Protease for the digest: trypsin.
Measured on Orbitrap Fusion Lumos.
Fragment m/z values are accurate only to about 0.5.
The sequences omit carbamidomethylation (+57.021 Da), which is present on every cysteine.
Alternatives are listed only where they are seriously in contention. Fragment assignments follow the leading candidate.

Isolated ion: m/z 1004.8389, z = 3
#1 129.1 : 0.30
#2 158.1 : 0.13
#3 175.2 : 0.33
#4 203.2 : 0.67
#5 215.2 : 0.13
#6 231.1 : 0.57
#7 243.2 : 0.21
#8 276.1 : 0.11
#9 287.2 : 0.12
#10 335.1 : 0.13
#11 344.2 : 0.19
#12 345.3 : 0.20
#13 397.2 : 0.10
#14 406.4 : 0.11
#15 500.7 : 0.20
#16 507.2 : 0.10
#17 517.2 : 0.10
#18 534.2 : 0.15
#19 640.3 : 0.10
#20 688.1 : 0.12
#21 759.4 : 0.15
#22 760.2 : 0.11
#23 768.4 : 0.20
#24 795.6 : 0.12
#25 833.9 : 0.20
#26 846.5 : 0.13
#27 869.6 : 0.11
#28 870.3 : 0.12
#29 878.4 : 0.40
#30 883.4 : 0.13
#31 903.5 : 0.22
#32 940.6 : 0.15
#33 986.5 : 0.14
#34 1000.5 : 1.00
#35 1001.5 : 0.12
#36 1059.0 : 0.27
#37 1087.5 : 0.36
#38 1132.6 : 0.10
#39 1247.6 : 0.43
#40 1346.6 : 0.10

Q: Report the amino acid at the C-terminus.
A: Arginine, symbol R.

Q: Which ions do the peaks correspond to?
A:
y1 +R 175.2
y3 +AV 345.3
y8 846.5
y9 +G 903.5
y10 +P 1000.5
y10(2+) 500.7
y11 +S 1087.5
y12 +C 1247.6
y13 +V 1346.6
y20(2+) 1059.0
b2 +MV 231.1
b3 +L 344.2
b7 759.4
b14(2+) 768.4
b15(2+) +M 833.9
b16(2+) +V 883.4
y1-NH3 158.1
a2 203.2
y10 M+1 1001.5

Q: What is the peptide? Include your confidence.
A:
#1 MVLETGKHPGELKDMVCSPGGTTIEAVR (very strong)

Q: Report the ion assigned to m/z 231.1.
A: What appears at m/z 231.1 is b2, namely the first 2 residues (MV), charge 1+.

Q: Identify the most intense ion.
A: The m/z 1000.5 peak is y10, meaning the last 10 residues (PGGTTIEAVR), charge 1+.

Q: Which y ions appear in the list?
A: y1, y3, y8, y9, y10, y11, y12, y13 and y20.

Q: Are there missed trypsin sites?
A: 2: after K7 and K13.